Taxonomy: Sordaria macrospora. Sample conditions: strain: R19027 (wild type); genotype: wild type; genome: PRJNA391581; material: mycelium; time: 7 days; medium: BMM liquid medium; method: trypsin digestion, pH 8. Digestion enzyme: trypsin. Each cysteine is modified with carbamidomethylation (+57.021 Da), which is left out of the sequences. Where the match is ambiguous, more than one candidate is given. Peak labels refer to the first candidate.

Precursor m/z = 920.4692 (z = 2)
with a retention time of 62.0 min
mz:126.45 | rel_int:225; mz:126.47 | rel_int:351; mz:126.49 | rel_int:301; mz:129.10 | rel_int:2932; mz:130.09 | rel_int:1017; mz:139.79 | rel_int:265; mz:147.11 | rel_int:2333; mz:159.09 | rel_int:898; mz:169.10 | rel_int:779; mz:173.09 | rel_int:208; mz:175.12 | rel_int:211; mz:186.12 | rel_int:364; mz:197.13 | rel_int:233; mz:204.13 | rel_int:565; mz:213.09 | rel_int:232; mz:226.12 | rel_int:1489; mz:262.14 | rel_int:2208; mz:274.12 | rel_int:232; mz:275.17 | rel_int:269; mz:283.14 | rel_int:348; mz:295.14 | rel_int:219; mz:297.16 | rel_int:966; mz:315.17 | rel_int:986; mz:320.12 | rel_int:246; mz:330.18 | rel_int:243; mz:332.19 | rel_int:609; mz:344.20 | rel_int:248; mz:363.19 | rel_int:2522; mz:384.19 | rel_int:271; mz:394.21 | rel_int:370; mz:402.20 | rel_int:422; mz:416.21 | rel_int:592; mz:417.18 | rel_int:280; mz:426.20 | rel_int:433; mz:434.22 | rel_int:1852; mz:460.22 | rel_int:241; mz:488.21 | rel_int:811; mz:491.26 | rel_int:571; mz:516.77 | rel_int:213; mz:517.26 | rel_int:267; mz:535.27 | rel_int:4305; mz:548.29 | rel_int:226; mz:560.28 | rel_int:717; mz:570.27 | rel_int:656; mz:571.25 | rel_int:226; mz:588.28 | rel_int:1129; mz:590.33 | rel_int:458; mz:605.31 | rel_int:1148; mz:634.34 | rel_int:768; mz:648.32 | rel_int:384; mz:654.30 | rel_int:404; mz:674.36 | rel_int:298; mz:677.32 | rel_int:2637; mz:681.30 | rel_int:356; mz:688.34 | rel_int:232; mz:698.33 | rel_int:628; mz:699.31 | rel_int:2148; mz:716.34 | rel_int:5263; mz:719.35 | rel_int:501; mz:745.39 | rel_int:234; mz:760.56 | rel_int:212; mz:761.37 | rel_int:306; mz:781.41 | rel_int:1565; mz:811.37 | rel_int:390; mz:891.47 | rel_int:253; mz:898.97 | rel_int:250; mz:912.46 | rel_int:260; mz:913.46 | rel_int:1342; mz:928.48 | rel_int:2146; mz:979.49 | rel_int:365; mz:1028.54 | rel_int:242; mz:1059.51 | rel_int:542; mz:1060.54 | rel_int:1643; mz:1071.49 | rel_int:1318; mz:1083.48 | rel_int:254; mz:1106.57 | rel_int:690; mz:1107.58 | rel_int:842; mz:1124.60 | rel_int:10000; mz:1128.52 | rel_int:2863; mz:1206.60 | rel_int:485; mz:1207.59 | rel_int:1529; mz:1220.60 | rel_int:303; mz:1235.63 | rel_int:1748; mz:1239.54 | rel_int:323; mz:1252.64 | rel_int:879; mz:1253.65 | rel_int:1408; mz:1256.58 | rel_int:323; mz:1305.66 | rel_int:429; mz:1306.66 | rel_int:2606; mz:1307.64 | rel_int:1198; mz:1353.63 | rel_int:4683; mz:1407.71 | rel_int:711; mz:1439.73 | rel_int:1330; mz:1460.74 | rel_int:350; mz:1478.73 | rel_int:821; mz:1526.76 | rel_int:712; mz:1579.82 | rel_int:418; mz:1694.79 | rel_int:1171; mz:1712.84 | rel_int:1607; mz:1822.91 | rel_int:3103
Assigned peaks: 147.11 -> y1; 262.14 -> y2; 363.19 -> y3; 434.22 -> y4; 535.27 -> y5; 634.34 -> y6; 781.41 -> y7; 928.48 -> y8; 1124.60 -> y10; 186.12 -> b2; 315.17 -> b3; 402.20 -> b4; 588.28 -> b5; 716.34 -> b6; 912.46 -> b8; 1206.60 -> b10; 1305.66 -> b11; 129.10 -> y1-H2O; 130.09 -> y1-NH3; 416.21 -> y4-H2O; 517.26 -> y5-H2O; 1107.58 -> y10-NH3; 1235.63 -> y11-NH3; 1694.79 -> y15-NH3; 169.10 -> b2-NH3; 297.16 -> b3-H2O; 384.19 -> b4-H2O; 570.27 -> b5-H2O; 571.25 -> b5-NH3; 698.33 -> b6-H2O; 699.31 -> b6-NH3; 560.28 -> a5; 173.09 -> int(TA); 197.13 -> int(PV); 226.12 -> int(QP); 274.12 -> int(SW); 295.14 -> int(FF); 344.20 -> int(PVF); 394.21 -> int(VFF); 491.26 -> int(PVFF); 590.33 -> int(PVFFV); 159.09 -> imm. W
Best match: KGESWQPVFFVTATDK (confidence 99%)
Molecular formula: C86H126N20O25
Calculated mass: 1838.9203 Da
Mass error: +1.9 ppm
Explained intensity: 56%
Protein: Oxysterol-binding protein (SMACR_06422, A0A8S8ZH84)
Organism: Sordaria macrospora
Residues the ladder does not order: K1-G2, P7-V8